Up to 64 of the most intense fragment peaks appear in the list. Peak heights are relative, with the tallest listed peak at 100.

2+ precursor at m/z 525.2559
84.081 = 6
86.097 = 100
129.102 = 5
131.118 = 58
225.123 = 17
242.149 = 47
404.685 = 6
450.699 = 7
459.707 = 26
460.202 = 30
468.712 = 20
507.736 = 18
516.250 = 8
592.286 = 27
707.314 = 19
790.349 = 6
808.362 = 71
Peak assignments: y4+ (592.29) | y5+ +D (707.31) | y6+ +T (808.36) | y6++ (404.69) | y7++ +Q (468.71) | b2+ +LQ (242.15) | y1-H2O+ (129.10) | y6-H2O+ (790.35) | y7-H2O++ (459.71) | y7-NH3++ (460.20) | b2-NH3+ (225.12) | parent-H2O++ (516.25) | K-NH3 immonium (84.08) | L/I immonium (86.10)
Likeliest peptide: LQTDERC(cam)K
Posterior probability: 0.99
Also possible: none close
Mods: carbamidomethylation on C7
Precursor mass error: +0.1 ppm
Matched intensity: 82%
Cleavages seen: 4 of 7
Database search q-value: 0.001
Source protein: L-ornithine N(5)-monooxygenase (pvdA, Q51548)
Residues: 382-389
Taxon: Pseudomonas aeruginosa

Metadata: Sample species: Pseudomonas aeruginosa PAO1. Digestion of the proteins employed trypsin. MS/MS acquired on Q Exactive.